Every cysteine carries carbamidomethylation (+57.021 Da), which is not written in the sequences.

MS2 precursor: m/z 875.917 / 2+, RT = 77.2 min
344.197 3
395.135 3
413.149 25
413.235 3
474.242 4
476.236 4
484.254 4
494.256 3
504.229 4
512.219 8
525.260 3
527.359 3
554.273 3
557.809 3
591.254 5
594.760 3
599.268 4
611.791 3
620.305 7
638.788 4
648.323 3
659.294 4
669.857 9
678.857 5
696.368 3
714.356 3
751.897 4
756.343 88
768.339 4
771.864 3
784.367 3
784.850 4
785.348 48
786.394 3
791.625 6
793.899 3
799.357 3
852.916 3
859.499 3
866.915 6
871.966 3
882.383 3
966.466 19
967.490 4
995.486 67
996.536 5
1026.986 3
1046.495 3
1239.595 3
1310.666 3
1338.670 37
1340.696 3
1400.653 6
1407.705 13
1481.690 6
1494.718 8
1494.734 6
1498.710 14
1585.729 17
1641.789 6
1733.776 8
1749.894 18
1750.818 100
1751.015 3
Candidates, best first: {"RAPCNWPLPFVCSF": "high"}
PTMs: only the fixed ones
Molecular formula: C81H115N21O19S2
Calculated mass: 1749.8120 Da
Bond coverage: 8 of 13
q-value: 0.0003
Source protein: MGC140461 protein (MGC140461, A4IF76)
Organism: Bos taurus
Observed mass: 1749.819 Da
Annotation: int. PFV 344.197 | y3-H2O 395.135 | y3 413.149 | int. PFVC 504.229 | y4 512.219 | int. PFVCS 591.254 | b5 599.268 | b10-NH3 2+ 611.791 | b10 2+ 620.305 | y5 659.294 | int. PLPFVC 714.356 | y6 756.343 | b6-NH3 768.339 | b13-H2O 2+ 784.367 | b13-NH3 2+ 784.850 | b6 785.348 | p-H2O 2+ 866.915 | y8 966.466 | a8 967.490 | b8 995.486 | b10 1239.595 | b11 1338.670 | b12-NH3 1481.690 | b12 1498.710 | b13 1585.729 | p 1750.818

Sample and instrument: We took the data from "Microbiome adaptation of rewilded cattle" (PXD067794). The sample was sourced from Bos taurus. Recorded for this sample: material: feces; setting: rewilded free-ranging herd, forest and coastal foraging; extract: microbial cell protein, in-gel tryptic digest. Proteins were cut into peptides with trypsin. The peptides were measured on timsTOF Pro.